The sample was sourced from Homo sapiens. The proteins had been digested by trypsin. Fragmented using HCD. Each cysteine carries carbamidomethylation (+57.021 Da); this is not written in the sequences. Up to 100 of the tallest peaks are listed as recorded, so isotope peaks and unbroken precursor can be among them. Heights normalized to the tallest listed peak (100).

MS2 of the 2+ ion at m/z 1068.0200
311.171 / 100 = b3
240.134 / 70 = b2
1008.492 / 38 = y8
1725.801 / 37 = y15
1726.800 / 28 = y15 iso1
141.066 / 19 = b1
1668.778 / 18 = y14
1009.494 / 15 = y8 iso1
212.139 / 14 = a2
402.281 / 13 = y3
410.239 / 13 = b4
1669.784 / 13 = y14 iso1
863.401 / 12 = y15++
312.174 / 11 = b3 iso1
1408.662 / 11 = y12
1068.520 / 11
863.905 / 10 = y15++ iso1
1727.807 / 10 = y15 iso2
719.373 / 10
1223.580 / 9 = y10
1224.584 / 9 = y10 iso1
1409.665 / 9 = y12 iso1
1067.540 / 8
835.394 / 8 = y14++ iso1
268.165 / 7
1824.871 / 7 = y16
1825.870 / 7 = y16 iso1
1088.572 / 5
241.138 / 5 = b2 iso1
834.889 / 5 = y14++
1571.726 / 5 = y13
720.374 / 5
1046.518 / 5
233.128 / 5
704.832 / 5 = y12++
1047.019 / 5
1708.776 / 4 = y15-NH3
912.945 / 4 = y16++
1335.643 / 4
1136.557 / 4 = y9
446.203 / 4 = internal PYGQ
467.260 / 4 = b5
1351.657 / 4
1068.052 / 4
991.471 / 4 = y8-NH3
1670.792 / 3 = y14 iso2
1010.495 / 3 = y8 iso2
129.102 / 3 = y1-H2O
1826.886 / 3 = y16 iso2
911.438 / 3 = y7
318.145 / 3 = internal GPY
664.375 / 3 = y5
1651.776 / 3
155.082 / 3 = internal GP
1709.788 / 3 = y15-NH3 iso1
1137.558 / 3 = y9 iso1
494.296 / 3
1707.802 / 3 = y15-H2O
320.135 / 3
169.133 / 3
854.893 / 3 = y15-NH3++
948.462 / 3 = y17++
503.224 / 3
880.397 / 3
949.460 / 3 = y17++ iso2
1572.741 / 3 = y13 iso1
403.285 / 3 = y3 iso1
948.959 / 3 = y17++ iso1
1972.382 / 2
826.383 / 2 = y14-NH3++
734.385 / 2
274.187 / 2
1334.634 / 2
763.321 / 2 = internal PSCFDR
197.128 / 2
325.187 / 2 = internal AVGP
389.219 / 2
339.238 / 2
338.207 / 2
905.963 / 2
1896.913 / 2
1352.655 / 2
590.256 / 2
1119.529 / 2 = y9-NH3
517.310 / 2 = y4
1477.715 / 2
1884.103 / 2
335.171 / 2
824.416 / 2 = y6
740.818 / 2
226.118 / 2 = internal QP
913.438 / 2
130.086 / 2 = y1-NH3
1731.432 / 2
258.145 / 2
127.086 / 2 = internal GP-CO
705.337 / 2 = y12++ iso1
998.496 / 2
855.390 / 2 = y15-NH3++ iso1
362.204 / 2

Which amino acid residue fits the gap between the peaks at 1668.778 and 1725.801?
The peaks are 57.023 apart, matching glycine (G) with residue mass 57.021.

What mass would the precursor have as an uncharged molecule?
Multiplying (m/z − 1.00728) by 2 gives a neutral mass of 2134.025 Da.

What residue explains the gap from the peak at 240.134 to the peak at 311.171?
A gap of 71.037 fits alanine (A), residue mass 71.037.

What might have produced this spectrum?
[+43.0058]-PVAVGPYGQSQPSCFDRVK (99%)

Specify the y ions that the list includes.
y3, y4, y5, y6, y7, y8, y9, y10, y12, y13, y14, y15, y16 and y17.

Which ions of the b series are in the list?
b1, b2, b3, b4 and b5.

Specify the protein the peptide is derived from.
Reactive oxygen species modulator 1 (ROMO1, P60602), residues 2 to 20.